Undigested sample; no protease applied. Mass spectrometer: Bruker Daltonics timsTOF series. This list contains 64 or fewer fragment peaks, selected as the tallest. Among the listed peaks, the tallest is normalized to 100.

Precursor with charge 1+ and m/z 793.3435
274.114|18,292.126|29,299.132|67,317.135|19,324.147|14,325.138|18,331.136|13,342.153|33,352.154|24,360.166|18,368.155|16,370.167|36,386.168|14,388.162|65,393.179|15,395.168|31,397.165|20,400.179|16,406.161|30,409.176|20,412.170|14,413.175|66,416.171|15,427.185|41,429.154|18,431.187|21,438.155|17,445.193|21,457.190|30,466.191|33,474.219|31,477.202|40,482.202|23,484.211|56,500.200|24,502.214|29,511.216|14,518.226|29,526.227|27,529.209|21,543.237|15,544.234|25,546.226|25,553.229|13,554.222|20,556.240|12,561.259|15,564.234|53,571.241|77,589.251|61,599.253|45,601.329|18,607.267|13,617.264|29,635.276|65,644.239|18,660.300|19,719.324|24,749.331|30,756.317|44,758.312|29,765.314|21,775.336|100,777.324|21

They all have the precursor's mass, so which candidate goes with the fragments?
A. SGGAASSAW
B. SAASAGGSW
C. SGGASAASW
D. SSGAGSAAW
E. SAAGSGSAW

Choice B (SAASAGGSW). b and y ions that find a matching peak: 3 for A, 9 for B, 4 for C, 2 for D and 5 for E.

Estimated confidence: near certain
Peak annotations:
* 274.114 = y2-H2O
* 292.126 = y2
* 299.132 = b4-H2O
* 317.135 = b4
* 331.136 = y3-H2O
* 370.167 = b5-H2O
* 388.162 = y4-H2O
* 406.161 = y4
* 427.185 = b6-H2O
* 445.193 = b6
* 474.219 = a7
* 477.202 = y5
* 484.211 = b7-H2O
* 502.214 = b7
* 546.226 = y6-H2O
* 561.259 = a8
* 564.234 = y6
* 571.241 = b8-H2O
* 589.251 = b8
* 617.264 = y7-H2O
* 635.276 = y7
* 775.336 = parent-H2O